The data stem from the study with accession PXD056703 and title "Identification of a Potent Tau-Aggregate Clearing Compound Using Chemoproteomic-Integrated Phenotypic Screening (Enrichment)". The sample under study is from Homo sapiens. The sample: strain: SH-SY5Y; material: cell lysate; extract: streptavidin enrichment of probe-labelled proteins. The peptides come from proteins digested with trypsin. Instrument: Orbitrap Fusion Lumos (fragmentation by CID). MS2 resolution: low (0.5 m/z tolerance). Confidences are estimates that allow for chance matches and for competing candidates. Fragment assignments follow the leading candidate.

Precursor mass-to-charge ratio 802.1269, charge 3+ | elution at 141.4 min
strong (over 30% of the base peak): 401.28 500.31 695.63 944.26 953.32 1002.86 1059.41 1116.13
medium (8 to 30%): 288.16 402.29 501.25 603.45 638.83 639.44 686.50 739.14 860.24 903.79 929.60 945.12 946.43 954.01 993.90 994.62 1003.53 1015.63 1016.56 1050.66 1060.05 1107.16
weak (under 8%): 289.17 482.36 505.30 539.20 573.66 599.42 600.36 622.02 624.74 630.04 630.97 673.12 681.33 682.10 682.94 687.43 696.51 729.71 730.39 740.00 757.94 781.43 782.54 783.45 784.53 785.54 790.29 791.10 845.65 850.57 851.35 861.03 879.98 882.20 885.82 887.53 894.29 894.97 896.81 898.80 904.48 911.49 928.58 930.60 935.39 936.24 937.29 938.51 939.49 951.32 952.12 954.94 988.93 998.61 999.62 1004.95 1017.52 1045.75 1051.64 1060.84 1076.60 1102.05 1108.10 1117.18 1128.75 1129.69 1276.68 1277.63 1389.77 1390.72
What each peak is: {"288.16": "y2 +IR", "401.28": "y3 +I", "500.31": "y4 +V", "599.42": "y5 +V", "686.50": "y6 +S", "928.58": "y8 +QN", "1015.63": "y9 +S", "1128.75": "y10 +I", "505.30": "b2 +K(tmt)F", "1076.60": "b7", "603.45": "b8²⁺ +E", "1276.68": "b9 +A", "638.83": "b9²⁺", "1389.77": "b10 +I", "695.63": "b10²⁺", "739.14": "b11²⁺ +S", "860.24": "b13²⁺ +QN", "903.79": "b14²⁺ +S", "953.32": "b15²⁺ +V", "1002.86": "b16²⁺ +V", "1059.41": "b17²⁺ +I", "782.54": "y7-H2O", "946.43": "b6-NH3", "944.26": "b15-H2O²⁺", "993.90": "b16-H2O²⁺ or b16-NH3²⁺", "402.29": "y3 M+1", "501.25": "y4 M+1", "687.43": "y6 M+1", "1016.56": "y9 M+1", "1129.69": "y10 M+1", "1277.63": "b9 M+1"}
Leading candidate: K(tmt)FESEILEAISQNSVVIIR
Confidence in the match: favoured, 80%
Also possible: (tmt)-KFESEILEAISQNSVVIIR [outside chance, 20%]
The doubt is over which residue is modified.
Protein: ATP-dependent RNA helicase A (DHX9, Q08211) | Taxon: Homo sapiens